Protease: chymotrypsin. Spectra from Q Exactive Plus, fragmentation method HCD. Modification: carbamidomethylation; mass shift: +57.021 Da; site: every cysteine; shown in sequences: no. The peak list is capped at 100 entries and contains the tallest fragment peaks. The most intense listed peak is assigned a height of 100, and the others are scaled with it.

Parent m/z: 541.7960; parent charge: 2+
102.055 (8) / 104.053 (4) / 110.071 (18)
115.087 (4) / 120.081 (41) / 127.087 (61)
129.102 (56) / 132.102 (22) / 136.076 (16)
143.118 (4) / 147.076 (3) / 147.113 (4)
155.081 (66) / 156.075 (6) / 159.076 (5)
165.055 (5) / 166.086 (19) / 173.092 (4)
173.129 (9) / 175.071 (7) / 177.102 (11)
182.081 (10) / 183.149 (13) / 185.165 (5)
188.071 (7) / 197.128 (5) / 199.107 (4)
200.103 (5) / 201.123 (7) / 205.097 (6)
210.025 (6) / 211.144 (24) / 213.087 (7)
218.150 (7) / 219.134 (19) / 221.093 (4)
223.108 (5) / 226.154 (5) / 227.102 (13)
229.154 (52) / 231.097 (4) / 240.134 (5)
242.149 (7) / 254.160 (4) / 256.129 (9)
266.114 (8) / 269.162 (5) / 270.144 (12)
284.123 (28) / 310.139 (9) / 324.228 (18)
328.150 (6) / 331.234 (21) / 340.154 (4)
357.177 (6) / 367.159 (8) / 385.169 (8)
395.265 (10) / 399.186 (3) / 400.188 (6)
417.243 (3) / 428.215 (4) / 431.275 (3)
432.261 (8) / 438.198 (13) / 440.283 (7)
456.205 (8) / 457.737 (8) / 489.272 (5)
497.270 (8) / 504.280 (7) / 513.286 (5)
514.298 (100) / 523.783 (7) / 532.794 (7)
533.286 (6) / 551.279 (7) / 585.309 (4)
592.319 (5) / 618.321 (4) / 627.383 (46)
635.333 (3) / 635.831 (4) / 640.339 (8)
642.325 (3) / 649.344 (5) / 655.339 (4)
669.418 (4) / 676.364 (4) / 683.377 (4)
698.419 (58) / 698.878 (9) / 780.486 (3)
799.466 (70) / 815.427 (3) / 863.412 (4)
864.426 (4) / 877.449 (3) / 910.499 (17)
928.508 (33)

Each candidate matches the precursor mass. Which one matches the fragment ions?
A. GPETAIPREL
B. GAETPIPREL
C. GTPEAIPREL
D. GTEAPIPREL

Option: A; peptide: GPETAIPREL. The b and y ion matches total 12 for A, 6 for B, 10 for C and 7 for D.

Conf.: 0.99
Peak assignments:
102.06,imm(E)
127.09,a2+
132.10,y1+
155.08,b2+
173.09,TA internal
183.15,IP-CO internal
199.11,PE-CO internal
211.14,IP internal
213.09,ET-H2O internal
227.10,PE internal
231.10,ET internal
254.16,PR internal
256.13,a3+
266.11,b3-H2O+
284.12,b3+
310.14,PET-H2O internal
328.15,PET internal
357.18,a4+
367.16,b4-H2O+
385.17,b4+
399.19,PETA internal
417.24,y3+
428.22,a5+
438.20,b5-H2O+
456.21,b5+
497.27,y4-NH3+
504.28,y9-H2O++
513.29,y9++
514.30,y4+
532.79,prec-H2O++
533.29,prec-NH3++
551.28,b6-H2O+
627.38,y5+
698.42,y6+
799.47,y7+
910.50,y8-H2O+
928.51,y8+